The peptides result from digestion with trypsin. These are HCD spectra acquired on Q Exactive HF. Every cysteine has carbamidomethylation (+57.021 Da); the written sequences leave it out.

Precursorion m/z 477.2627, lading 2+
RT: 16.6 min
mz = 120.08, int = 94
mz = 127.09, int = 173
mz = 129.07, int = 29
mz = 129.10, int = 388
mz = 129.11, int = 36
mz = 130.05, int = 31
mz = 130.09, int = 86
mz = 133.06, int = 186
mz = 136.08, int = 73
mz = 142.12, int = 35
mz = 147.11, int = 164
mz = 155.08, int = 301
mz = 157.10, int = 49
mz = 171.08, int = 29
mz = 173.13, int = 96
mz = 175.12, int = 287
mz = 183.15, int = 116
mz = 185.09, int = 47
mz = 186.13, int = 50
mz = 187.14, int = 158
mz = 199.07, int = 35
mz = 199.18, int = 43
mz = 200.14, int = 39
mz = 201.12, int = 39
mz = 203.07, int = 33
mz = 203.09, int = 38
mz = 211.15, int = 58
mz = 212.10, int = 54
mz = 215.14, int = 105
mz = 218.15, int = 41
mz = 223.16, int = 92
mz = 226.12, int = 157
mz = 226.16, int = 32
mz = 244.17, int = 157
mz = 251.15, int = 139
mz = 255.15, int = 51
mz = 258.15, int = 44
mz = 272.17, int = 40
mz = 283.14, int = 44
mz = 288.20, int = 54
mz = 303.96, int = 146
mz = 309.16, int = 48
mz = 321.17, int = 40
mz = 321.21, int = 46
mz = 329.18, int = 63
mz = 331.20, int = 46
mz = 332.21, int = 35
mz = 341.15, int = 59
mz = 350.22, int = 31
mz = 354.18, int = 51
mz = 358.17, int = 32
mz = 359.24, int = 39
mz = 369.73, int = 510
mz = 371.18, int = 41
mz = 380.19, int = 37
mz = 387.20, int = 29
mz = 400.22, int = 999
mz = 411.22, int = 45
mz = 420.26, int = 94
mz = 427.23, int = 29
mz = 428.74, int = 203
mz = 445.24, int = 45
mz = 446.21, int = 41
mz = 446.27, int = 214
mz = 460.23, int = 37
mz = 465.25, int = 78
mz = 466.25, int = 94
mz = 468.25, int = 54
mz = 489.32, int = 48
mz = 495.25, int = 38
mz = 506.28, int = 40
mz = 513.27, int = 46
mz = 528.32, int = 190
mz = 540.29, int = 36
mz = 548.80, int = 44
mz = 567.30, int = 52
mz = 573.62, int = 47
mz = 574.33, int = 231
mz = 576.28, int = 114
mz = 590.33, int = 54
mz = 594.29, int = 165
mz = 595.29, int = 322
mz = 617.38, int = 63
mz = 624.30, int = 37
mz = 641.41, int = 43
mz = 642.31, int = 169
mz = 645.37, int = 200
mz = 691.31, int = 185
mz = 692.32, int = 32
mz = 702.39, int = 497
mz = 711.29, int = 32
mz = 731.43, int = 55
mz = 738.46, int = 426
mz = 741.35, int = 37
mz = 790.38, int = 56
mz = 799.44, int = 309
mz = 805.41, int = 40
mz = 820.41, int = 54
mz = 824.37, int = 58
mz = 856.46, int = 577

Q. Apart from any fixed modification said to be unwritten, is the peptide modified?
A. No, there is none to report.

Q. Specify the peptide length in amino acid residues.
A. Residue count: 10.

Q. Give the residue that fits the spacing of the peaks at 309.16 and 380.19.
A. The gap equals 71.03 and corresponds to alanine (A), which has a residue mass of 71.04.

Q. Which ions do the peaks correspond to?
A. 127.09 a2 | 129.07 internal GA | 129.11 Imm-R | 155.08 b2 | 175.12 y1 | 212.10 internal GPG | 226.12 internal PGA | 283.14 internal GPGA | 288.20 y2 | 309.16 b4 | 354.18 internal PGAQ | 358.17 internal AQSA | 359.24 y3 | 380.19 b5 | 400.22 y8^2 | 428.74 y9^2 | 446.27 y4 | 468.25 p-H2O^2 | 574.33 y5 | 595.29 b7 | 645.37 y6 | 702.39 y7 | 799.44 y8 | 856.46 y9

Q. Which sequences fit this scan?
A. PGPGAQSALR
Reliability: 99%

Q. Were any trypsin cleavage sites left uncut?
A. No, none.